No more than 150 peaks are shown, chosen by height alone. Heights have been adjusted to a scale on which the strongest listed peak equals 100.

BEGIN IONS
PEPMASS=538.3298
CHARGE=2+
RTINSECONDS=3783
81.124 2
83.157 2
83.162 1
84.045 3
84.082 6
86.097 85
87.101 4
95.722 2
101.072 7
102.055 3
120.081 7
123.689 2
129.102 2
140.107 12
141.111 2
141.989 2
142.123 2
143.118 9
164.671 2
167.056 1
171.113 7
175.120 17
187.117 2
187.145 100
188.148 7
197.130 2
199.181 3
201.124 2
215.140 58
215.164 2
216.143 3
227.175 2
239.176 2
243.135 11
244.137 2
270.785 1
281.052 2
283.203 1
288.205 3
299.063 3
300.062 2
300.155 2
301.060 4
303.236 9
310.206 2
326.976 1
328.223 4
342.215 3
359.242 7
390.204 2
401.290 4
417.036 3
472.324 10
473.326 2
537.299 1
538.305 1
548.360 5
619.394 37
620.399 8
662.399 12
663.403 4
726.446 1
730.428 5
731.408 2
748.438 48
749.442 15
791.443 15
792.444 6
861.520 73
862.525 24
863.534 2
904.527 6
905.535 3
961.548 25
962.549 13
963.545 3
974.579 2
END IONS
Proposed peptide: TLLEFLK(prop)R, highly likely, 90%
Chemical formula: C51H86N12O13; Theoretical neutral mass: 1074.6437 Da; Precursor error: +1.2 ppm; Share of listed intensity explained: 73%; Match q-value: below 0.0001; Observed mass: 1074.645 Da; Order not fixed by the main ion series: T1-L2
Assignments: imm. E-18 = 84.045, imm. L/I = 86.097, imm. L/I iso1 = 87.101, imm. E = 102.055, imm. F = 120.081, y1 = 175.120, a2 = 187.145, a2 iso1 = 188.148, b2-18 = 197.130, int(LL-28) = 199.181, b2 = 215.140, b2 iso1 = 216.143, int(LL) = 227.175, int(LE) = 243.135, int(LE) iso1 = 244.137, b3 = 328.223, y2-17 = 342.215, y2 = 359.242, int(LEF) = 390.204, y3 = 472.324, y3 iso1 = 473.326, y4 = 619.394, y4 iso1 = 620.399, y5-18 = 730.428, y5-17 = 731.408, y5 = 748.438, y5 iso1 = 749.442, y6 = 861.520, y6 iso1 = 862.525, y6 iso2 = 863.534

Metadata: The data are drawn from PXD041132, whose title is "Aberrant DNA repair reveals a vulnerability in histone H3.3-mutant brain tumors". Source organism: Homo sapiens. Experimental condition: strain: U2OS; material: cells (histone gel bands from total extract). The proteins had been digested by trypsin. Note that the data were acquired on Q Exactive HF with HCD fragmentation.